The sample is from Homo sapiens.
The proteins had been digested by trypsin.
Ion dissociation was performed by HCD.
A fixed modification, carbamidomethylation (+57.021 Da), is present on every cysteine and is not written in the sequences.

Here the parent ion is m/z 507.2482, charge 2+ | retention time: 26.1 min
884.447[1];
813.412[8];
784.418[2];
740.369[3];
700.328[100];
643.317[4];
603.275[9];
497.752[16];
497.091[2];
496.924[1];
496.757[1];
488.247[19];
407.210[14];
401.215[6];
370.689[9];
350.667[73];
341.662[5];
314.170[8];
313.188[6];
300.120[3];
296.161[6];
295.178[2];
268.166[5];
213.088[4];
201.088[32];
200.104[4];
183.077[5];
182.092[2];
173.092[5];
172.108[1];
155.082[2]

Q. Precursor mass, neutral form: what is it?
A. 1012.482 Da, which is the difference m/z − 1.00728 multiplied by 2.

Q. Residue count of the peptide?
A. It has 9 residues.

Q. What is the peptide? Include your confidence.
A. Q[+0.9840]ALPDSPER [98%]

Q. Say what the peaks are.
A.
* 173.092 = a2
* 183.077 = b2-18
* 201.088 = b2
* 213.088 = internal PD
* 296.161 = b3-18
* 300.120 = internal PDS
* 314.170 = b3
* 341.662 = y6-18^2
* 350.667 = y6^2
* 401.215 = y3
* 407.210 = y7^2
* 488.247 = y4
* 603.275 = y5
* 700.328 = y6
* 813.412 = y7
* 884.447 = y8

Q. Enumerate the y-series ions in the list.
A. y3, y4, y5, y6, y7 and y8.

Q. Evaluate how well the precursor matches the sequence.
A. Error in ppm: -0.7 (calculated m/z 507.2485).

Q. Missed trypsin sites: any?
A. There are none.

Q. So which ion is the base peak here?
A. The identity of the m/z 700.328 peak is y6: the last 6 residues (PDSPER), charge 1+.